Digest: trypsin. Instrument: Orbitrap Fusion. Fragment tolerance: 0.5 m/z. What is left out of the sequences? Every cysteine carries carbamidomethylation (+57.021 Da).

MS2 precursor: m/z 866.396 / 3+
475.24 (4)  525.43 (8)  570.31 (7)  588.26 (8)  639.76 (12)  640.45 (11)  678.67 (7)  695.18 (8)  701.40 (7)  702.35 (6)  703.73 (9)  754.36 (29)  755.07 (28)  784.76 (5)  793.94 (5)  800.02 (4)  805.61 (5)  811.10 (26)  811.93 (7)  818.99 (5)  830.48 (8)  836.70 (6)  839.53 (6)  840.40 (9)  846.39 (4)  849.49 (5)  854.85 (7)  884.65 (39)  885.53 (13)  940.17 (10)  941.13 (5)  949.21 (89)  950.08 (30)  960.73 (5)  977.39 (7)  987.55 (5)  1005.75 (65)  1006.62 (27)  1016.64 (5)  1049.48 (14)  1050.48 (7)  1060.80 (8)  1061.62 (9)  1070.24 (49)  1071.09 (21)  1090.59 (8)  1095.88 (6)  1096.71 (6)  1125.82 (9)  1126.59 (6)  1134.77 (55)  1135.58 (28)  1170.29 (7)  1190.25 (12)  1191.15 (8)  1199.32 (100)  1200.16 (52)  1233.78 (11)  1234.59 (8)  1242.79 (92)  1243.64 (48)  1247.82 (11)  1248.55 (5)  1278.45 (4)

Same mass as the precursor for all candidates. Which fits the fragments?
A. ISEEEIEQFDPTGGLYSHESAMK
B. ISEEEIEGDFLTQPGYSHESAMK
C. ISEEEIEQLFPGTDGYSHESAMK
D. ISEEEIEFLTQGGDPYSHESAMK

ISEEEIEFLTQGGDPYSHESAMK (D).

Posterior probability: 99%
Labelled peaks:
525.43 → y9²⁺
570.31 → b5-H2O
588.26 → b5
639.76 → y12²⁺
701.40 → b6
703.73 → y13²⁺
754.36 → y14²⁺
811.10 → y15²⁺
830.48 → b7
884.65 → y16²⁺
949.21 → y17²⁺
977.39 → b8
1005.75 → y18²⁺
1049.48 → y9
1050.48 → y9+i
1070.24 → y19²⁺
1090.59 → b9
1134.77 → y20²⁺
1190.25 → y21-H2O²⁺
1199.32 → y21²⁺
1233.78 → y22-H2O²⁺
1242.79 → y22²⁺
1278.45 → y12